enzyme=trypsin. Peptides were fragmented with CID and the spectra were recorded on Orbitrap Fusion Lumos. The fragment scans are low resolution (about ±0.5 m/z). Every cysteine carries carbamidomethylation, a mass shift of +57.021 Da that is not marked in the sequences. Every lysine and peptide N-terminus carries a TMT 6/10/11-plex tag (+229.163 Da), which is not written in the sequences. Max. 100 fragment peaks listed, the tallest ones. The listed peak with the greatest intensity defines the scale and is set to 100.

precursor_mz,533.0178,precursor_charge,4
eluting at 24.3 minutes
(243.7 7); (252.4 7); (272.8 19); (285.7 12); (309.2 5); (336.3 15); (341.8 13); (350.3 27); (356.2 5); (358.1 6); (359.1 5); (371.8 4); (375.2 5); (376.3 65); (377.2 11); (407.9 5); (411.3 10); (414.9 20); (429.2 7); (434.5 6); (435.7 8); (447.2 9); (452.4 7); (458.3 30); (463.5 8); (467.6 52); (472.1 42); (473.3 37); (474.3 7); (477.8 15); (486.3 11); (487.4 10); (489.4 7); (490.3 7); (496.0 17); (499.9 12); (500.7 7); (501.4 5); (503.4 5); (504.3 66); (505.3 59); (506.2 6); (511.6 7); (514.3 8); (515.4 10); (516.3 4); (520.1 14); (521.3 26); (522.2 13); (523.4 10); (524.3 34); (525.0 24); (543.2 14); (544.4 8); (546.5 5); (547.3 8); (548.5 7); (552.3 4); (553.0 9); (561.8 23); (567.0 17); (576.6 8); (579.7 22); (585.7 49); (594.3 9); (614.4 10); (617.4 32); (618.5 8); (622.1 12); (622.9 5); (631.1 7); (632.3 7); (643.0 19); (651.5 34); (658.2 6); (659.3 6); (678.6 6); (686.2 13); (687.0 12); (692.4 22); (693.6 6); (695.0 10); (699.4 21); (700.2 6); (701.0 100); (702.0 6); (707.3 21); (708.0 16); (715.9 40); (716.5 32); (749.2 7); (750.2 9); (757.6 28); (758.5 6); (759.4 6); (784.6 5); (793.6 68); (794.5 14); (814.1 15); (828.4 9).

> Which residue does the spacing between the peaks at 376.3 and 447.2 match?
The spacing comes out at 70.9. That corresponds to alanine (A), residue mass 71.0.

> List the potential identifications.
1. ENPEEDEDQRNPAK: 99%

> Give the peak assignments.
y1: 376.3
y1 13C: 377.2
y2: 447.2
b8++ or y8++: 594.3
y9++: 651.5
b4: 699.4
b4 13C: 700.2
y10++: 715.9
b11++: 793.6
b5: 828.4

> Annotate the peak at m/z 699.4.
The ion at m/z 699.4 is b4, corresponding to the first 4 residues (ENPE), charge 1+.

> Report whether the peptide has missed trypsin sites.
1 missed: after R10.

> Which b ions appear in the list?
b4, b5 and b11.